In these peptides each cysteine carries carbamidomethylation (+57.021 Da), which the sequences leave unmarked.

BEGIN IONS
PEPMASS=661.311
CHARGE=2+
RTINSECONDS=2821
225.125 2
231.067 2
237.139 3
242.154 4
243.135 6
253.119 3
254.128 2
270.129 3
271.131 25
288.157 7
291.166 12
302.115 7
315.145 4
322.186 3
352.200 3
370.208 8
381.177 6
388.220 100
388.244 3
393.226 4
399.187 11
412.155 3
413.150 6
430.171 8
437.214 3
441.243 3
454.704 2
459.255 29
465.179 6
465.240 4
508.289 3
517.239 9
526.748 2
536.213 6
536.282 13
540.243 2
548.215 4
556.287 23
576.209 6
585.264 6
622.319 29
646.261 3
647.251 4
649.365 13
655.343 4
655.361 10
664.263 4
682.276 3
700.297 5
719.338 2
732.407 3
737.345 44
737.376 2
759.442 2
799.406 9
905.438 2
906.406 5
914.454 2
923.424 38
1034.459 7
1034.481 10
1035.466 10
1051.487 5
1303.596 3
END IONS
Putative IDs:
#1 (fo)-EIQWDYAPSGK 85%
Formula: C60H84N14O20; Theoretical neutral mass: 1320.5986 Da; Share of listed intensity explained: 67%; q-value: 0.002; Neutral mass: 1320.607 Da
Fragment ions: y4 at 388.220 | y7 at 737.345 | y8 at 923.424 | y6 at 622.319 | y5 at 459.255 | b2 at 271.131 | y3 at 291.166 | b3 at 399.187 | y9-18^2+ at 517.239 | y4-18 at 370.208 | internal-QWD at 430.171 | internal-WD at 302.115 | y9-17 at 1034.459 | b4 at 585.264 | internal-WDY at 465.179 | a2 at 243.135 | b3-18 at 381.177 | internal-WDYA at 536.213 | y8-17 at 906.406 | y9 at 1051.487 | b5 at 700.297 | internal-QW at 315.145 | b2-18 at 253.119 | b5-18 at 682.276 | y5-18 at 441.243 | y7-18 at 719.338

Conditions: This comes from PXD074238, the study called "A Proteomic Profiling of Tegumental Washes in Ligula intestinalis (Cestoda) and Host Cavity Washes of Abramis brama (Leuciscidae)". Digestion: trypsin. Instrument of acquisition: timsTOF Pro.